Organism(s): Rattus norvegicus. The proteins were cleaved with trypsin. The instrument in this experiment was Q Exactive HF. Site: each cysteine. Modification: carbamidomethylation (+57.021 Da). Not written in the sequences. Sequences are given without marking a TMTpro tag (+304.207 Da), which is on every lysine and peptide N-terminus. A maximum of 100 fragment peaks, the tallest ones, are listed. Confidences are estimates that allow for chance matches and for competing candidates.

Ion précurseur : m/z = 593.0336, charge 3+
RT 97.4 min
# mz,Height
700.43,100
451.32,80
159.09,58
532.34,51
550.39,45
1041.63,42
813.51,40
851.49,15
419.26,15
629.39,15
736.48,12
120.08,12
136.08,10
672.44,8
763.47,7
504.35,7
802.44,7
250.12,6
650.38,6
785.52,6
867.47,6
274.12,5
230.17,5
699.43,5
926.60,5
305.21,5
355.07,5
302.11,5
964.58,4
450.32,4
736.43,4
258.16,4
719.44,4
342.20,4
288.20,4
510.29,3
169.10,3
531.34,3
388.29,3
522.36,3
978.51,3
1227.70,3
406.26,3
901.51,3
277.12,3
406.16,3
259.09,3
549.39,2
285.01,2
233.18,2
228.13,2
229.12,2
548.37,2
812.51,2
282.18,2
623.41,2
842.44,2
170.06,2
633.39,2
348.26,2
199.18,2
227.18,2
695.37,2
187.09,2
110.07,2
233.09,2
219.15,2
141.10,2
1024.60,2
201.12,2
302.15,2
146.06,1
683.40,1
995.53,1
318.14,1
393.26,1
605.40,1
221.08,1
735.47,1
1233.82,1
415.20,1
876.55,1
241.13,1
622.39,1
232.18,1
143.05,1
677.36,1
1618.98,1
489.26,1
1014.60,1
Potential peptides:
#1 NLPAILDWVK	secure
Modifications: only the fixed ones; Formula: C72[13C]14H139N15[15N]4O20; Calculated monoisotopic mass: 1776.0795 Da; Error: -0.3 ppm; Intensity explained: 76%; Cleavages seen: 9 of 9; Protein: Phosphatidylinositol-specific phospholipase C, X domain containing 2 (Plcxd2, A0ABK0LE24); Residues: 313-322
Marked peaks: 141.10 (internal PA-CO) | 159.09 (immonium W) | 169.10 (internal PA) | 199.18 (internal IL-CO) | 201.12 (internal LD-CO) | 227.18 (internal IL) | 229.12 (internal LD) | 274.12 (internal DW-CO) | 282.18 (internal LPA) | 302.11 (internal DW) | 305.21 (whole tag) | 342.20 (internal ILD) | 415.20 (internal LDW) | 419.26 (b1) | 451.32 (y1) | 504.35 (a2) | 510.29 (internal PAILD) | 532.34 (b2) | 550.39 (y2) | 629.39 (b3) | 672.44 (a4) | 683.40 (b4-NH3) | 700.43 (b4) | 719.44 (y3-NH3) | 785.52 (a5) | 813.51 (b5) | 851.49 (y4) | 926.60 (b6) | 964.58 (y5) | 1024.60 (b7-NH3) | 1041.63 (b7) | 1227.70 (b8)